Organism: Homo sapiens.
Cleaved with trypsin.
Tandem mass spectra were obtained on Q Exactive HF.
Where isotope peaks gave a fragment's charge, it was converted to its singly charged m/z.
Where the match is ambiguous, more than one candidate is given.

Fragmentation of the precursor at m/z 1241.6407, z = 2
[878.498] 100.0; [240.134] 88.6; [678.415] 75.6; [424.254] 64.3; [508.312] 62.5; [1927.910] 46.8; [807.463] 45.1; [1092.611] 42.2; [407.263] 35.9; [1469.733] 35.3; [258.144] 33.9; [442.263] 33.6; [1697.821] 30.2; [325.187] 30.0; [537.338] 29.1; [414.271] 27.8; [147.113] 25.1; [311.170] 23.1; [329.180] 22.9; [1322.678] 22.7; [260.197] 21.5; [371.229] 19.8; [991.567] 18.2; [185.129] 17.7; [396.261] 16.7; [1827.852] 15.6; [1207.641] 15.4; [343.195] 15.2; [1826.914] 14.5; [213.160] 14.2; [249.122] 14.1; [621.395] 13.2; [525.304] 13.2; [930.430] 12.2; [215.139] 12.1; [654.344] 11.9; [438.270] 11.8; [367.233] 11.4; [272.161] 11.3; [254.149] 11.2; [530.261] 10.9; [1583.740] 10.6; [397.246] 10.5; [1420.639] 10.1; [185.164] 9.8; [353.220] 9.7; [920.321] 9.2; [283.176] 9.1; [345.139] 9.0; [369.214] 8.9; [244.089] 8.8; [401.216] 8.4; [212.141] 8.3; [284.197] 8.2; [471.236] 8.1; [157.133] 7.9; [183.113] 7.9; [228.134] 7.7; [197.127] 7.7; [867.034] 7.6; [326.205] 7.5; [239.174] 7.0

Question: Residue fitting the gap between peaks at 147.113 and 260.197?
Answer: Spacing 113.084 -> leucine or isoleucine (L/I), residue mass 113.084.

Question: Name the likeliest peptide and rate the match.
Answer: GTVLALTENNFDDTIAEGITFIK - near certain

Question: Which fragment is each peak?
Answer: 878.498 y8 | 240.134 b3-18 | 678.415 y6 | 424.254 b5-18 | 508.312 y4 | 1927.910 y17 | 807.463 y7 | 1092.611 y10 | 407.263 y3 | 1469.733 y13 | 258.144 b3 | 442.263 b5 | 1697.821 y15 | 537.338 b6-18 | 414.271 a5 | 147.113 y1 | 1322.678 y12 | 260.197 y2 | 371.229 b4 | 991.567 y9 | 185.129 int LA | 1207.641 y11 | 1826.914 y16 | 213.160 int VL | 249.122 int TF | 621.395 y5 | 215.139 int LT | 272.161 int GIT | 254.149 int GIT-18 | 185.164 int VL-28 | 353.220 b4-18 | 345.139 int TEN | 244.089 int EN | 284.197 int VLA | 157.133 int LA-28 | 197.127 int LT-18